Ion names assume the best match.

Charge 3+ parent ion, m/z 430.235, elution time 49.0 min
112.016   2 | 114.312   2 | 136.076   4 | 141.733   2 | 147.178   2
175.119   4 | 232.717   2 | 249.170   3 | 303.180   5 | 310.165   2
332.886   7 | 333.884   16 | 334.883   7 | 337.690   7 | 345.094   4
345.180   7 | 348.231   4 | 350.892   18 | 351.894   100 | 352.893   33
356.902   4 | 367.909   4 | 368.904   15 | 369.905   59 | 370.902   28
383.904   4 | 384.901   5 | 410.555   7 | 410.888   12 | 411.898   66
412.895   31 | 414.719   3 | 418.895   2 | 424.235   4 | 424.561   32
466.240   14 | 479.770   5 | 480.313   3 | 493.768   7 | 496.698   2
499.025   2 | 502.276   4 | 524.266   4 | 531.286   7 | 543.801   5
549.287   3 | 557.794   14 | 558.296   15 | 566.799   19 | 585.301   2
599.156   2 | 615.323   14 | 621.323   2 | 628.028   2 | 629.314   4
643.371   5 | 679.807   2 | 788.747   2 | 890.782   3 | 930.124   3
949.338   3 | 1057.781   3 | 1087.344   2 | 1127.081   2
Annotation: y1 +R (175.12); y2 +Q (303.18); y3 +Y (466.24); y4 +Y (629.31); y7++ +LRY (531.29); y8++ +A (566.80); b4++ (249.17); b7++ +YYY (493.77); b8++ +Q (557.79); y8-NH3++ (558.30); b4-NH3 (480.31); b5-NH3 (643.37); b8-NH3++ (549.29); prec-H2O+++ (424.24); prec-NH3+++ (424.56); immonium Y (136.08)
ID: RALRYYYQR (high, 99%)
Elemental formula: C59H89N19O14
Intensity explained: 21%
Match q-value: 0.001
Observed mass: 1287.683 Da
Residues the ladder does not order: L3-R4

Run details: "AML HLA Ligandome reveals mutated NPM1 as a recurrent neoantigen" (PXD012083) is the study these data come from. The origin of the sample is Homo sapiens. Recorded for this sample: material: peripheral blood mononuclear cells; clinical group: acute myeloid leukemia; extract: HLA-bound peptides (immunoprecipitation). The spectra come from peptides that were not subjected to protease digestion. The method of fragmentation was CID.